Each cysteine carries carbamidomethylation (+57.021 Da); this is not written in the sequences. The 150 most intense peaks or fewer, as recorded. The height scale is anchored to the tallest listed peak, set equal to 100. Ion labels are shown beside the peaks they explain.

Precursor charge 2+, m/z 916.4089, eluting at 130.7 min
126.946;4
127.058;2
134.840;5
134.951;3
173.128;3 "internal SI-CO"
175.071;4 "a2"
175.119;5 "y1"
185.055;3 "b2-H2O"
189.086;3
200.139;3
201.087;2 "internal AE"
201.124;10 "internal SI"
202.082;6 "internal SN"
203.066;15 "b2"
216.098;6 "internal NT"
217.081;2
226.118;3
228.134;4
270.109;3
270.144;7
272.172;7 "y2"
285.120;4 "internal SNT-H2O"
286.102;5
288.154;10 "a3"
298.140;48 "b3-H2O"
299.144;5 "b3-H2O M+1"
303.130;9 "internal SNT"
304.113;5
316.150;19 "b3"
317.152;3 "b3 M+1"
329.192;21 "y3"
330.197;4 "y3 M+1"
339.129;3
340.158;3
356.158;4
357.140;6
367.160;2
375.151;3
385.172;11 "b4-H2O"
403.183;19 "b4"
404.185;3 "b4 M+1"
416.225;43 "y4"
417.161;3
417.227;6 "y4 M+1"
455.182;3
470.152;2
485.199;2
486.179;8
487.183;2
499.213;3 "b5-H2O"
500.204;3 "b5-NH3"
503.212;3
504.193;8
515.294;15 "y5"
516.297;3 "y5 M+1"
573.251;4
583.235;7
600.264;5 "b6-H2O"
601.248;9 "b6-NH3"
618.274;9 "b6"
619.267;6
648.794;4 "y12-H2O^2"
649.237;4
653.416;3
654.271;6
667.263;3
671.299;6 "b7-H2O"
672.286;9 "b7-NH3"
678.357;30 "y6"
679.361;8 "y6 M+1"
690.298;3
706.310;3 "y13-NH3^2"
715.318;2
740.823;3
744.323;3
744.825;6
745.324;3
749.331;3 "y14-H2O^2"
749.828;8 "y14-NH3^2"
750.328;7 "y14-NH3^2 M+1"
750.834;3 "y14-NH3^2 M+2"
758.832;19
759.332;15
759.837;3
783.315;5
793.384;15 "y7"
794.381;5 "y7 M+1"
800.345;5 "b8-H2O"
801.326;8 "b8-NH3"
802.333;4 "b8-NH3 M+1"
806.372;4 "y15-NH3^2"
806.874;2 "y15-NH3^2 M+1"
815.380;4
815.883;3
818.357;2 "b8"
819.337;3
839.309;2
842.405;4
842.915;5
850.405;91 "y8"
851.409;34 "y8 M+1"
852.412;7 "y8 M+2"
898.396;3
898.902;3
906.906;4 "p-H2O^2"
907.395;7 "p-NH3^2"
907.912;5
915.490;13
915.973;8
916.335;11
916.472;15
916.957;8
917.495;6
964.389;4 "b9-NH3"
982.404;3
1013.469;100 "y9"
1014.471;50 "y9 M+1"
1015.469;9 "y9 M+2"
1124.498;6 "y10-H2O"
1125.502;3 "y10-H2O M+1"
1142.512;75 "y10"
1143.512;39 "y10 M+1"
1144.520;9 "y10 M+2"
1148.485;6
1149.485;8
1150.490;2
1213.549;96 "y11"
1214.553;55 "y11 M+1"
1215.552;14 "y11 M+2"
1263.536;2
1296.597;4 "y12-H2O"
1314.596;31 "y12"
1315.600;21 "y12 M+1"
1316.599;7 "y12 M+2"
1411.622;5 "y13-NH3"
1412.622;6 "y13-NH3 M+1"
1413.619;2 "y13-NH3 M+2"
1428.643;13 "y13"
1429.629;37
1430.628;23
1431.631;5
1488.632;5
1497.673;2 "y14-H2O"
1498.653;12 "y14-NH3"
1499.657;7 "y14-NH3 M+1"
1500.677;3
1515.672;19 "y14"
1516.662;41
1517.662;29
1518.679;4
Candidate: DSISNTAEYGDYVSGPR with an M+1 precursor 0.70 or DSISN[+0.9840]TAEYGDYVSGPR 0.20
Either deamidation, or the instrument picked a heavier isotope.

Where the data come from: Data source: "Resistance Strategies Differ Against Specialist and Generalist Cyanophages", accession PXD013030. The sample: organism: Synechococcus; treatment: cyanophage infection. Protein digestion was performed with trypsin. The measurements used Q Exactive as the mass spectrometer and HCD for fragmentation.